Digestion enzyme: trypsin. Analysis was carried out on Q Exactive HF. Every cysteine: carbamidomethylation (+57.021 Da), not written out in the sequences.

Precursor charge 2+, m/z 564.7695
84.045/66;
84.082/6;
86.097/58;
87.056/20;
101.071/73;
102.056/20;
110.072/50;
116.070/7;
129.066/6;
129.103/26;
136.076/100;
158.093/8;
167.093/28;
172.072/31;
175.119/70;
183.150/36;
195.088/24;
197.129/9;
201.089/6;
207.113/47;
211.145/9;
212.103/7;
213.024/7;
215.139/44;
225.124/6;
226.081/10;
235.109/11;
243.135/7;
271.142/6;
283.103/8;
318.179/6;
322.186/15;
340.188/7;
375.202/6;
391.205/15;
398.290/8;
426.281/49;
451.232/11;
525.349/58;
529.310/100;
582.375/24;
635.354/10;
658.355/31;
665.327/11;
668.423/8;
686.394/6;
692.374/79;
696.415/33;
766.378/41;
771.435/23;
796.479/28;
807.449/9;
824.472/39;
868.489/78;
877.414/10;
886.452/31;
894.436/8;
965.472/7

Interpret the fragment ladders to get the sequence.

The precursor at m/z 564.7695, charge 2+, has a neutral mass of 1127.524 Da.

From a start of water plus a proton (19.018), the y ions read from the C-terminal end:
y1 175.119: +156.101 = R
y2 322.186: +147.067 = F
y3 451.232: +129.046 = E
y5 665.327: +214.095 = maybe D + V; order not shown
y6 766.378: +101.051 = T
y7 894.436: +128.058 = Q
y8 965.472: +71.036 = A
Gap from the last y ion to MH+: 163.06 = Y

The steps fix YAQT<gap 214.095>EFR, where a mass stands for residues that they leave open.

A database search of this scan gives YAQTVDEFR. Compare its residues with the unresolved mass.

214.095: VD, 214.095 by calculation
The peptide's calculated mass is 1127.525 Da.

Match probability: 0.99
Peak labels: 175.119 (y1), 322.186 (y2), 451.232 (y3), 665.327 (y5), 766.378 (y6), 894.436 (y7), 965.472 (y8), 235.109 (b2), 158.093 (y1-NH3), 877.414 (y7-NH3), 207.113 (a2), 84.045 (imm E-H2O), 101.071 (imm Q), 102.056 (imm E), 136.076 (imm Y)
Probably mixed in: RVAVVGNQPLEPSAVR (3+, m/z 564.66): 426.281 (b4), 529.310 (y5), 582.375 (b6), 658.355 (y6), 696.415 (b7), 771.435 (y7), 824.472 (b8), 868.489 (y8)